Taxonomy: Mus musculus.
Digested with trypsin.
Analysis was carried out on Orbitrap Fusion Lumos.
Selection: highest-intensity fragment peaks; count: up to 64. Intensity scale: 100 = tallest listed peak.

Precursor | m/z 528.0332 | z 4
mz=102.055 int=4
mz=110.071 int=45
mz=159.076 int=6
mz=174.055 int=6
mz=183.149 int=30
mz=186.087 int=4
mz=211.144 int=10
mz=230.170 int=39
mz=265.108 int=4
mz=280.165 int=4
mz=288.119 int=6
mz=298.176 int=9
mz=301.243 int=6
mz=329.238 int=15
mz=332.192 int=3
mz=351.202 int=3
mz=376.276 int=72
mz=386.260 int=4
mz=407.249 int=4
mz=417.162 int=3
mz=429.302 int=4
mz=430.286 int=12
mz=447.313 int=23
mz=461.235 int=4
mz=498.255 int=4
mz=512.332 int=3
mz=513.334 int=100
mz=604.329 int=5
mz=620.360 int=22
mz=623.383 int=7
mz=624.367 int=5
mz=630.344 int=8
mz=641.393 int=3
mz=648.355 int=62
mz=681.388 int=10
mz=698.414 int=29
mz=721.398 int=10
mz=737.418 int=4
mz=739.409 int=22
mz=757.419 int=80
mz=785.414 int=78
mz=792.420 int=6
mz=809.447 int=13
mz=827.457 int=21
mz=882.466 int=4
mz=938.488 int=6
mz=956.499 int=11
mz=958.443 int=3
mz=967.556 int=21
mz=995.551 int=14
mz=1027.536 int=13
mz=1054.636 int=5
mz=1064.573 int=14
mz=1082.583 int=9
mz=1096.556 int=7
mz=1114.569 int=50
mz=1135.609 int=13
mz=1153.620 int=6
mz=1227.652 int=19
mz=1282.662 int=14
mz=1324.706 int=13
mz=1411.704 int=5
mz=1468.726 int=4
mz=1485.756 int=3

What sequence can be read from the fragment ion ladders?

The precursor, m/z 528.0332 with charge state 4+, has neutral mass 2108.104 Da.

y series, C-terminal end first, starting from the mass of water plus a proton (19.018):
y1 376.276: +357.258 = K(+229.16)
y2 513.334: +137.058 = H
y3 641.393: +128.059 = Q
y4 698.414: +57.021 = G
y5 827.457: +129.043 = E
y6 956.499: +129.042 = E
y7 1027.536: +71.037 = A
y8 1114.569: +87.033 = S
y9 1227.652: +113.083 = L/I
y10 1324.706: +97.054 = P
How far from the last y ion to MH+? 784.40 = an unassigned stretch

From a start of one proton (1.007), the b ions read from the N-terminal end:
b1 329.238: +328.231 = V with the terminal +229.16
b2 430.286: +101.048 = T
b ion 648.355: +218.069 = possibly A + M(+15.99), or M + S (order not shown)
b ion 785.414: +137.059 = H
b ion 882.466: +97.052 = P
b ion 995.551: +113.085 = L/I
b ion 1082.583: +87.032 = S
b ion 1153.620: +71.037 = A
b ion 1282.662: +129.042 = E
b ion 1411.704: +129.042 = E
b ion 1468.726: +57.022 = G
Delta (MH+ - H2O - last b): 622.37 = an unassigned stretch

Sequence with mass gaps: [+229.1629]-VT[218.069 Da]HPLSAEEGQHK[+229.1629]. Each L may be isoleucine.

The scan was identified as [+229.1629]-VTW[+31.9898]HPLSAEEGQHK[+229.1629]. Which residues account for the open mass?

Gap 218.069 -> W[+31.9898] (218.069)
Whole peptide: calculated 2108.106 Da, measured 2108.104.

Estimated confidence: 90%
Interpreted peaks: 376.276 is y1, 513.334 is y2, 641.393 is y3, 698.414 is y4, 827.457 is y5, 956.499 is y6, 1027.536 is y7, 1114.569 is y8, 1227.652 is y9, 1324.706 is y10, 329.238 is b1, 430.286 is b2, 648.355 is b3, 785.414 is b4, 882.466 is b5, 995.551 is b6, 1082.583 is b7, 1153.620 is b8, 1282.662 is b9, 1411.704 is b10, 1468.726 is b11, 623.383 is y3-H2O, 624.367 is y3-NH3, 681.388 is y4-NH3, 809.447 is y5-H2O, 938.488 is y6-H2O, 1096.556 is y8-H2O, 630.344 is b3-H2O, 1064.573 is b7-H2O, 1135.609 is b8-H2O, 301.243 is a1, 620.360 is a3, 757.419 is a4, 967.556 is a6, 159.076 is int SA, 183.149 is int PL-CO, 186.087 is int GQ, 211.144 is int PL, 280.165 is int PLS-H2O, 288.119 is int SAE, 298.176 is int PLS, 417.162 is int SAEE, 498.255 is int PLSAE, 102.055 is imm. E, 110.071 is imm. H, 230.170 is cleaved tag